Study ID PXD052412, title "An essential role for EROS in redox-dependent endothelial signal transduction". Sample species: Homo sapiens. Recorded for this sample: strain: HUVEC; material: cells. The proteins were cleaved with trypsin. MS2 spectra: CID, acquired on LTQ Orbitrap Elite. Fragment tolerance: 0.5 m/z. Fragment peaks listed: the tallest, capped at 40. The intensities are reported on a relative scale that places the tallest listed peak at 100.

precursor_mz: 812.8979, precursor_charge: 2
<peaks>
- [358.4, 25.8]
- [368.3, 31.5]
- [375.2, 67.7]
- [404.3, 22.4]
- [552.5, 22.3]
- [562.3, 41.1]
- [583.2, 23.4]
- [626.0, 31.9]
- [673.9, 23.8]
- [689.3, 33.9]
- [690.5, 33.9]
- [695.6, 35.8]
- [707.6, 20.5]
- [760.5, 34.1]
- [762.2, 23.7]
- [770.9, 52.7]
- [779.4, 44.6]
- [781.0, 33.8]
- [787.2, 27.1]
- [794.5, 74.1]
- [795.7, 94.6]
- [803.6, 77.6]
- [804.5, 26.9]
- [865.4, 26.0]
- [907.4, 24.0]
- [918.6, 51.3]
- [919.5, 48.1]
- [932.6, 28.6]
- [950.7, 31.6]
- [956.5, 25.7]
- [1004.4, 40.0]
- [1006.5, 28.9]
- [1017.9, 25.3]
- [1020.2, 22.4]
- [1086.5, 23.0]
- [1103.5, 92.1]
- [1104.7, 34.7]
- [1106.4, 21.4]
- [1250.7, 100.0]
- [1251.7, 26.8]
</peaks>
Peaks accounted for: 358.4 is b3-17, 375.2 is b3, 404.3 is y3, 552.5 is y11^2+, 562.3 is b5-17, 626.0 is y12^2+, 689.3 is y6, 707.6 is b6, 760.5 is y7, 803.6 is precursor-18^2+, 865.4 is b8, 918.6 is y9, 1086.5 is y11-17, 1103.5 is y11, 1250.7 is y12, 1251.7 is y12 isotope
Best hit: NFIFGQTGAGNNWAK, highly likely
Modifications: none
Molecular formula: C74H105N21O21
Calculated monoisotopic mass: 1623.7794 Da
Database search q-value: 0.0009
Taxon: Homo sapiens
Residues the ladder does not order: N1-I3, G5-Q6, T7-G8, G10-N12, W13-K15